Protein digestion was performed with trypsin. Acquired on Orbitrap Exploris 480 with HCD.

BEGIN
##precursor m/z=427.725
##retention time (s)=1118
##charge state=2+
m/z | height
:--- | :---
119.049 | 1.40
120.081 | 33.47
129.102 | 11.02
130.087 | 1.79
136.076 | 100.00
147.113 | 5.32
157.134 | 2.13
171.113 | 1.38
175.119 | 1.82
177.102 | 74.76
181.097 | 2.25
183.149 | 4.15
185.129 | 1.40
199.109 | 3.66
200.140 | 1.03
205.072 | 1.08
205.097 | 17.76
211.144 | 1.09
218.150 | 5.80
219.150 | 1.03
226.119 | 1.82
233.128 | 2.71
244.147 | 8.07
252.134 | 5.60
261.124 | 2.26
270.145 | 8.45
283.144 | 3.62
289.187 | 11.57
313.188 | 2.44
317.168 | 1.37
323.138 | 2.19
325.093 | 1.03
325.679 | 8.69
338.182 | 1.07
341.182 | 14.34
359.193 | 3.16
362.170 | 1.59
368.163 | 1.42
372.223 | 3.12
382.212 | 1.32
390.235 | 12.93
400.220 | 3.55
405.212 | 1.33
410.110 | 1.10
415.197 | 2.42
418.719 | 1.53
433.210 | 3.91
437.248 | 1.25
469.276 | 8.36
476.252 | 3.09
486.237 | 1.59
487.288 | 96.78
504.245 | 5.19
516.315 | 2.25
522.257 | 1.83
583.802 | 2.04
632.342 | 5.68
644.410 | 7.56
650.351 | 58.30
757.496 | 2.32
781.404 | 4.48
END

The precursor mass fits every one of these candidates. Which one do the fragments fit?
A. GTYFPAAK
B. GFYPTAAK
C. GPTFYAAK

B, sequence GFYPTAAK. Tally of matched b and y ions: 3 for A, 10 for B and 3 for C.

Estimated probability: 99%
Fragment matches:
136.076  imm Y
487.288  y5
177.102  a2
650.351  y6
120.081  imm F
205.097  b2
341.182  int(PTAA)
390.235  y4
289.187  y3
129.102  y1-H2O
325.679  y6^2
270.145  int(PTA)
469.276  y5-H2O
244.147  y5^2
218.150  y2
632.342  y6-H2O
252.134  int(PTA-H2O)
147.113  y1
433.210  int(YPTA)
199.109  int(PT)
372.223  y4-H2O
233.128  int(YP-CO)
261.124  int(YP)
181.097  int(PT-H2O)
130.087  y1-NH3
362.170  int(YPT)
418.719  p-H2O^2
368.163  b3
171.113  int(PT-CO)
317.168  y6-NH3^2
200.140  y2-H2O